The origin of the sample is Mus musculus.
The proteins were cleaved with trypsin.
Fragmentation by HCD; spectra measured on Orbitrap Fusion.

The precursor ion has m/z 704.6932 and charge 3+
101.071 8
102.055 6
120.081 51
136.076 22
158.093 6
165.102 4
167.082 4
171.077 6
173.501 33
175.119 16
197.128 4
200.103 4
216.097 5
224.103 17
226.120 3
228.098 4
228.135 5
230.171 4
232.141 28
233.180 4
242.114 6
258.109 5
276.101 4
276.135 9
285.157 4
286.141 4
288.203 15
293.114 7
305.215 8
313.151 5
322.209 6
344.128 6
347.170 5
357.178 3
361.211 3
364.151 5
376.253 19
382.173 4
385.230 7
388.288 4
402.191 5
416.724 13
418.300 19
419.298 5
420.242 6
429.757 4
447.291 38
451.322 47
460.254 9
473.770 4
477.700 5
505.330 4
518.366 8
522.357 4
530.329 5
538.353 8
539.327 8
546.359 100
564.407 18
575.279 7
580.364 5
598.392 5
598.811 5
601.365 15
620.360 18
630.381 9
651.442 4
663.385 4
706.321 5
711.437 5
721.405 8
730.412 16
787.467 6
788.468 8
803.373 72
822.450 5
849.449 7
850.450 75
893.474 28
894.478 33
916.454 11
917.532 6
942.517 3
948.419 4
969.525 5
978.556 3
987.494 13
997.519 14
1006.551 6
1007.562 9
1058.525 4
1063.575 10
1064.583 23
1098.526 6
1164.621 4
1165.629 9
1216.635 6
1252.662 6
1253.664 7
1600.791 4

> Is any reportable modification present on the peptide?
Reportable modification: yes; a TMTpro tag on the N-terminus.

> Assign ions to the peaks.
175.12	y1
232.14	y2
347.17	y3
460.25	y4
575.28	y5
706.32	y6
803.37	y7
402.19	y7²⁺
916.45	y8
987.49	y9
418.30	b1
505.33	b2
620.36	b3
721.41	b4
850.45	b5
997.52	b6
158.09	y1-NH3
1098.53	y10-NH3
822.45	a5
969.53	a6
286.14	int. LDG
344.13	int. PMD
101.07	imm(Q)
102.06	imm(E)
120.08	imm(F)
305.22	cleaved tag

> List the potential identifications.
(+304.21)-ISDTEFQALPMDLDGR - 0.99
Probable co-eluting peptide: (+304.21)-AAVPSGASTGIYEALELR (3+, m/z 703.72): y2 288.20, b2 447.29, y4 530.33, b3 546.36, y5 601.37, y6 730.41, b6 787.47, y7 893.47, y9 1063.58, y10 1164.62